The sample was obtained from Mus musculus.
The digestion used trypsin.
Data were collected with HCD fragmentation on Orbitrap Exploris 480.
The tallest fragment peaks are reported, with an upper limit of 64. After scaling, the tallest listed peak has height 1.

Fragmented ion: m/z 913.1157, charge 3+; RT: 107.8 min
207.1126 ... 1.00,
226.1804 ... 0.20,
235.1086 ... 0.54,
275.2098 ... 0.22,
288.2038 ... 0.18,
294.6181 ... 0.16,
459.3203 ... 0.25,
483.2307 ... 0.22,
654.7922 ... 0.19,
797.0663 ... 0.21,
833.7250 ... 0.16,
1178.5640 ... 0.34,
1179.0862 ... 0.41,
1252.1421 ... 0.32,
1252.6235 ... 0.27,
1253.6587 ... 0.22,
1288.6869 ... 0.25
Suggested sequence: SFFTDDDKQDHLTWEWNLAIKK 0.90
Molecular formula: C126H181N31O38
Calculated monoisotopic mass: 2736.3184 Da
Error: +2.5 ppm
Share of listed intensity explained: 55%
Backbone bonds with an ion: 6 of 21
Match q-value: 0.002
Source protein: Rho GDP-dissociation inhibitor 2 (Arhgdib, Q61599)
Location: 175-196
Protein's organism: Mus musculus
Residues the ladder does not order: S1-F2, D5-L12, T13-L18, A19-I20
Fragment ions:
a2 207.11
b2 235.11
y2 275.21
y4 459.32
b4 483.23
y19(2+) 1178.56
y10 1288.69